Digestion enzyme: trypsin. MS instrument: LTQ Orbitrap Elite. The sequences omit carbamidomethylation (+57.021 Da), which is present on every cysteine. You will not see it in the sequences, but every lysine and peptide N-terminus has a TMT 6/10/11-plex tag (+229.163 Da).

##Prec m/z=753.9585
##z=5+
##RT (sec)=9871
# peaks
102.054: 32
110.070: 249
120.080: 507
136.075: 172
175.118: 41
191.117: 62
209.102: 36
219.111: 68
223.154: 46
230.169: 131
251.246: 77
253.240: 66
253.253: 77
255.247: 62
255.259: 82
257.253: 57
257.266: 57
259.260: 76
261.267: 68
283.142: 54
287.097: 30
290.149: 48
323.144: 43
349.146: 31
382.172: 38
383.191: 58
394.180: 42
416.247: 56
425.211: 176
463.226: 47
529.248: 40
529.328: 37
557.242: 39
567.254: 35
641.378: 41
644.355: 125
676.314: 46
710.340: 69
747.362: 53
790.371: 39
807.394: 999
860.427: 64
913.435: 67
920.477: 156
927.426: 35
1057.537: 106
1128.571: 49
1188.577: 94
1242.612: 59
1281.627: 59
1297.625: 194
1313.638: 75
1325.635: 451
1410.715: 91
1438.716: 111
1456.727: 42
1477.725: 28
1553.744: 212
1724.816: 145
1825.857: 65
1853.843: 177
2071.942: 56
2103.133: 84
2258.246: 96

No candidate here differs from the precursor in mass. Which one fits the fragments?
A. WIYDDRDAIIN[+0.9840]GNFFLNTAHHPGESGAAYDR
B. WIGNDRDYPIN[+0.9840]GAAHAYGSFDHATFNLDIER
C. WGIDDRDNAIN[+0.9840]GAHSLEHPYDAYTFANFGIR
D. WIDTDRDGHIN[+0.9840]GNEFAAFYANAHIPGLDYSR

D

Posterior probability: 90%
Alternatives: WIDTDRDGHINGN[+0.9840]EFAAFYANAHIPGLDYSR - 5%
Peak labels (best match): 102.054 [imm. E] | 110.070 [imm. H] | 120.080 [imm. F] | 136.075 [imm. Y] | 175.118 [y1] | 191.117 [internal FA-CO] | 209.102 [internal AH] | 219.111 [internal FA] | 230.169 [tag ion] | 287.097 [internal N[+0.9840]GN] | 290.149 [internal FAA] | 323.144 [internal NAH] | 349.146 [internal YAN] | 382.172 [internal AFY] | 383.191 [internal PGLD] | 394.180 [internal ANAH] | 416.247 [b1] | 425.211 [y3] | 529.328 [b2] | 644.355 [b3] | 710.340 [y6] | 790.371 [y7-NH3] | 807.394 [y7] | 860.427 [b5] | 920.477 [y8] | 927.426 [b14++] | 1057.537 [y9] | 1128.571 [y10] | 1188.577 [b8] | 1242.612 [y11] | 1313.638 [y12] | 1325.635 [b9] | 1410.715 [a10] | 1438.716 [b10] | 1553.744 [b11] | 1724.816 [b13] | 1825.857 [a14] | 1853.843 [b14] | 2071.942 [b16]